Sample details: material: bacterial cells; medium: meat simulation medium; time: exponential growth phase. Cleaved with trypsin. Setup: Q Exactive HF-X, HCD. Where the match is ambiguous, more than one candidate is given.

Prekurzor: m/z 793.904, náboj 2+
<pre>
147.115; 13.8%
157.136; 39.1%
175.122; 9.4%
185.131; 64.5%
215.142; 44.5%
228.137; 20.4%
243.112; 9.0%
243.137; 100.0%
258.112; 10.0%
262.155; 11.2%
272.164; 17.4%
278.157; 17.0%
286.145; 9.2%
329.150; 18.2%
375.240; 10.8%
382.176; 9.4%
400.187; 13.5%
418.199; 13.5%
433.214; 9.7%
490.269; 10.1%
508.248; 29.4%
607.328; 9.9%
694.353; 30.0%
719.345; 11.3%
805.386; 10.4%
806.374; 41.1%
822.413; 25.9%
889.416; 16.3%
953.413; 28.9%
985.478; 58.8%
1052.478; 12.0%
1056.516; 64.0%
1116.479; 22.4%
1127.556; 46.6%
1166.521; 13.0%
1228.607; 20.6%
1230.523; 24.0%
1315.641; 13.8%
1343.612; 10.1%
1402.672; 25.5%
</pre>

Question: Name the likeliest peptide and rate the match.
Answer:
* IASSTAAYQSVTEMK [0.99]

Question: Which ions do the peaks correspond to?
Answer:
  147.115 y1 +K
  278.157 y2 +M
  508.248 y4 +TE
  694.353 y6 +SV
  822.413 y7 +Q
  985.478 y8 +Y
  1056.516 y9 +A
  1127.556 y10 +A
  1228.607 y11 +T
  1315.641 y12 +S
  1402.672 y13 +S
  185.131 b2 +IA
  272.164 b3 +S
  805.386 y7-NH3
  157.136 a2

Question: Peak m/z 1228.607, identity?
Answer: m/z 1228.607 represents y11, namely the last 11 residues (TAAYQSVTEMK), charge 1+.